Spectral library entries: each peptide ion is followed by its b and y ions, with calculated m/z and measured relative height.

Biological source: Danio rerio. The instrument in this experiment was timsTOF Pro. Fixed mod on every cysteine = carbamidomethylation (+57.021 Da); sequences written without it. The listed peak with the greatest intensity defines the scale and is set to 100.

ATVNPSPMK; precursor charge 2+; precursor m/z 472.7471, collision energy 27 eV
272.160 7 b3
278.153 29 y2
375.206 74 y3
386.203 9 b4
462.238 22 y4
483.256 4 b5
559.291 100 y5
667.341 2 b7
673.334 61 y6
772.402 31 y7
798.381 4 b8
873.450 8 y8

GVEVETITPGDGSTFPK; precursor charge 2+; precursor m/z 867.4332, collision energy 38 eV
244.166 56 y2
286.140 100 b3
385.208 50 b4
391.234 31 y3
492.282 15 y4
514.251 80 b5
579.314 36 y5
615.298 19 b6
636.335 8 y6
728.383 23 b7
808.384 16 y8
829.430 25 b8
905.436 57 y9
1006.484 27 y10
1119.568 8 y11
1155.553 20 b12
1220.616 16 y12

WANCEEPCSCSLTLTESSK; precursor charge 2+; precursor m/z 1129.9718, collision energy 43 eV
258.124 47 b2
321.177 57 y3
372.167 42 b3
450.219 57 y4
532.197 39 b4
551.267 60 y5
661.240 11 b5
664.351 35 y6
765.399 91 y7
790.282 100 b6
878.483 48 y8
887.335 23 b7
965.515 22 y9
1047.366 32 b8
1134.398 38 b9
1212.578 82 y11
1494.545 12 b12